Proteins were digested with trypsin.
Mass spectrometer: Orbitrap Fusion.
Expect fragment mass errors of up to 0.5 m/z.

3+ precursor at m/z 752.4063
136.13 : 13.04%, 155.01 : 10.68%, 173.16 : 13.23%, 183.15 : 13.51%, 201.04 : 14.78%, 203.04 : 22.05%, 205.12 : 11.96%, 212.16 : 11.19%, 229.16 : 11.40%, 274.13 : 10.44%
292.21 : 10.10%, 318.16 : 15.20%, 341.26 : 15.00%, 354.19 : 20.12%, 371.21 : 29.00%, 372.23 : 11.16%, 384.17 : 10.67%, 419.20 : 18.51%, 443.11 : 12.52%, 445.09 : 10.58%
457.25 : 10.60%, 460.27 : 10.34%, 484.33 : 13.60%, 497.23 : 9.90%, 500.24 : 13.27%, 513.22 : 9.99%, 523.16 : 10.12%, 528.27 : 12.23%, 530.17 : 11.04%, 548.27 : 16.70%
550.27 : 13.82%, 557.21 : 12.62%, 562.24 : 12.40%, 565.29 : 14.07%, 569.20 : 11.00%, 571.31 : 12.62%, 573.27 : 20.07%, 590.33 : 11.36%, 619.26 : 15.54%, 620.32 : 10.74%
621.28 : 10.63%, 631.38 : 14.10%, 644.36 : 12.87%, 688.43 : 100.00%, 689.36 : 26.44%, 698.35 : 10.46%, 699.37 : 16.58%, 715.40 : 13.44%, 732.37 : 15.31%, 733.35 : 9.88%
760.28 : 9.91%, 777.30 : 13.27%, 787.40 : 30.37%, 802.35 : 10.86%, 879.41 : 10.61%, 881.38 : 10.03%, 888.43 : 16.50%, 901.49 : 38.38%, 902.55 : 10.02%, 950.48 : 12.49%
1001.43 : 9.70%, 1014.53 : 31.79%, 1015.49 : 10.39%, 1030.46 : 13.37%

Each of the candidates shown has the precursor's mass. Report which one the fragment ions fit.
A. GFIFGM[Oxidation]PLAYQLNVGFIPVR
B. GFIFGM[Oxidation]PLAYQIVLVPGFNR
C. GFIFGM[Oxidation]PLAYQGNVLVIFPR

Choice A (GFIFGM[Oxidation]PLAYQLNVGFIPVR). The counts of b and y ions that match are 12 for A, 10 for B and 9 for C.

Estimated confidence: 99%
Peak annotations: 274.13 [y2], 371.21 [y3], 484.33 [y4], 631.38 [y5], 688.43 [y6], 787.40 [y7], 901.49 [y8], 1014.53 [y9], 205.12 [b2], 318.16 [b3], 879.41 [b8], 950.48 [b9], 557.21 [b10++], 354.19 [y3-NH3], 548.27 [b10-H2O++], 136.13 [imm. Y], 689.36 [y6 13C], 902.55 [y8 13C], 1015.49 [y9 13C]